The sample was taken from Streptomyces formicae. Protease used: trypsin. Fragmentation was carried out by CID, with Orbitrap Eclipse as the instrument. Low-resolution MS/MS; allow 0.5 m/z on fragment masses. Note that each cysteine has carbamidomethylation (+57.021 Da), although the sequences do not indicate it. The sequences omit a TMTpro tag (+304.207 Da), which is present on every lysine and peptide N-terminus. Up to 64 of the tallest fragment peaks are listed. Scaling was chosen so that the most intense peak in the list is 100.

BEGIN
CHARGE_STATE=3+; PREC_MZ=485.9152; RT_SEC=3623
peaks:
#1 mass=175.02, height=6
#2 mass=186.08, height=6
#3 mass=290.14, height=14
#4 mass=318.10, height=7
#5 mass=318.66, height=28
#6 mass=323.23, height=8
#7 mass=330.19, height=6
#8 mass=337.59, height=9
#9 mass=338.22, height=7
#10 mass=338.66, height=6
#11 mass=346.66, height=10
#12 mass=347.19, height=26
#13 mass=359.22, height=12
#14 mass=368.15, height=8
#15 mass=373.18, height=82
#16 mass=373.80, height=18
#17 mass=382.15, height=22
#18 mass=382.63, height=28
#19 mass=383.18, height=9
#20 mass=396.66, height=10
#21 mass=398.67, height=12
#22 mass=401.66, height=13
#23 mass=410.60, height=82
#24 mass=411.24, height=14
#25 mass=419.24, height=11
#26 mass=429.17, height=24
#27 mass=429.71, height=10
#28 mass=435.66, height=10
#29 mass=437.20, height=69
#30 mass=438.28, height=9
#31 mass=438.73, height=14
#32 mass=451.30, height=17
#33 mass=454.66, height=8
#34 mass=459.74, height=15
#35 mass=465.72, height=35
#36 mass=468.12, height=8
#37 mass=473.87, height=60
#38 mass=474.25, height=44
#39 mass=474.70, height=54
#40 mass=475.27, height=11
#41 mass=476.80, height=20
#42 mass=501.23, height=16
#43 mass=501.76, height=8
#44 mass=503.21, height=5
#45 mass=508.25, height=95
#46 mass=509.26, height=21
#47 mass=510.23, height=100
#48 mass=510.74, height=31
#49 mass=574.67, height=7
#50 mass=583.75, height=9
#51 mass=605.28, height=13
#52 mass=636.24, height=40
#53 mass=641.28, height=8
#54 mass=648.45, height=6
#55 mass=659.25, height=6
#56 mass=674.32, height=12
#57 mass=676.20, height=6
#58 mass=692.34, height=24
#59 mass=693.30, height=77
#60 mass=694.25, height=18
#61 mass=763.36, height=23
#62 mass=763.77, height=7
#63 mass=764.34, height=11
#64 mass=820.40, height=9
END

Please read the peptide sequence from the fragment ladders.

Neutral precursor mass: 1454.724 Da, from m/z 485.9152 at charge 3+.

y ladder as read from the C-terminus, with water plus a proton (19.018) as the base:
y1 175.02: +156.00 = R
y2 290.14: +115.12 = D
y3 437.20: +147.06 = F
y4 508.25: +71.05 = A
y5 636.24: +127.99 = Q
y6 693.30: +57.06 = G
MH+ minus the last y ion: 762.43 = a stretch of undetermined residues

b series, read from the N-terminus, beginning at a proton (1.007):
b(n) 605.28: +604.27 = a gap consistent with H + Y, or N + W, after taking off the terminal +304.21
b(n) 692.34: +87.06 = S
b(n) 763.36: +71.02 = A
b(n) 820.40: +57.04 = G

Partial sequence: [gap 604.27]SAGQAFDR.

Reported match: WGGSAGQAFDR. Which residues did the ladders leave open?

604.27: [TMTpro]-WGG, 604.329 by calculation
Calculated mass 1454.723 Da; observed 1454.724 Da.

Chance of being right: 0.99
Fragment matches: 510.23 b8²⁺, 508.25 y4, 410.60 b6²⁺, 373.18 b5-H2O²⁺, 693.30 y6, 437.20 y3, 636.24 y5, 465.72 b7-H2O²⁺, 318.66 y5²⁺, 347.19 y6²⁺, 692.34 b4, 763.36 b5, 382.15 b5²⁺, 509.26 y4 iso1, 694.25 y6 iso1, 501.23 b8-H2O²⁺, 290.14 y2, 401.66 b6-H2O²⁺, 605.28 b3, 674.32 b4-H2O, 438.28 y3 iso1, 583.75 b9²⁺, 820.40 b6, 641.28 b10²⁺, 454.66 y9²⁺, 338.22 y6-H2O²⁺, 175.02 y1, 676.20 y6-NH3